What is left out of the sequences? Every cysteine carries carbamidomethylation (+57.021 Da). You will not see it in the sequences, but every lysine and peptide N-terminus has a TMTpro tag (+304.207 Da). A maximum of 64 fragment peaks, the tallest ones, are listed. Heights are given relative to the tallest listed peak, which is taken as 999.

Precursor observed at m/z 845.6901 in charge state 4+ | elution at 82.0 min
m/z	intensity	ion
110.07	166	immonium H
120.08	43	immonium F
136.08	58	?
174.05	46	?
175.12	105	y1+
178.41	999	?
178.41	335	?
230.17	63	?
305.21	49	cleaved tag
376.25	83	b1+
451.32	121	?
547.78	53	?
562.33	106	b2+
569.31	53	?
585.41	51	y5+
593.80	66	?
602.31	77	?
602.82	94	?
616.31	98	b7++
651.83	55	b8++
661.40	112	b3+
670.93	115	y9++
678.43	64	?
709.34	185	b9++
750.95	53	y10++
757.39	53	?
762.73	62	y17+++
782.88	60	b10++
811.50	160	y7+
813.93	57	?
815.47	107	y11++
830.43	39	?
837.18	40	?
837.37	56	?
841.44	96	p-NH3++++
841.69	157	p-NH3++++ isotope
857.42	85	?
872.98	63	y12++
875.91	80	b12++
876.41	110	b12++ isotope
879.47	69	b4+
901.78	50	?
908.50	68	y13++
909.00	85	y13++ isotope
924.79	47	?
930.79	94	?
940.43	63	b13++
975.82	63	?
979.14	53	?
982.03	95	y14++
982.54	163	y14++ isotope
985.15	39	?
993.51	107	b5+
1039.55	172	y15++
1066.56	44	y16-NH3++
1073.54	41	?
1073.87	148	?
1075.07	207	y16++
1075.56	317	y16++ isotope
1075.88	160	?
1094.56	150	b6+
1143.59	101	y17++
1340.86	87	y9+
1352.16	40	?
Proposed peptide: AWVW(+31.99)NTHADFADECPKPELLAIR [0.90]
Modified residues: dioxidation on W4
Elemental formula: C141[13C]14H233N35[15N]4O43S
Calculated monoisotopic mass: 3378.7316 Da
Precursor error: -0.1 ppm
Matched intensity: 55%
Bonds covered: 17 of 22
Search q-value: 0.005
From protein: Ran-specific GTPase-activating protein (RANBP1, P43487)
Location: 119-141
Observed mass: 3378.731 Da
Order taken from the database: P15-K16, P17-E18, L19-I22

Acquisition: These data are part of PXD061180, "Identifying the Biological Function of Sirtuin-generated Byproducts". Species of origin: Homo sapiens. Experimental condition: strain: HCT116; material: cell lysate; extract: soluble fraction after 48-58 °C heat gradient; multiplexed treatments: water control, O-acetyl-ADP-ribose, ADP-ribose, nicotinamide, NAD, AMP (1 mM each). Digestion of the proteins employed trypsin. Instrument: Orbitrap Fusion Lumos (fragmentation by HCD).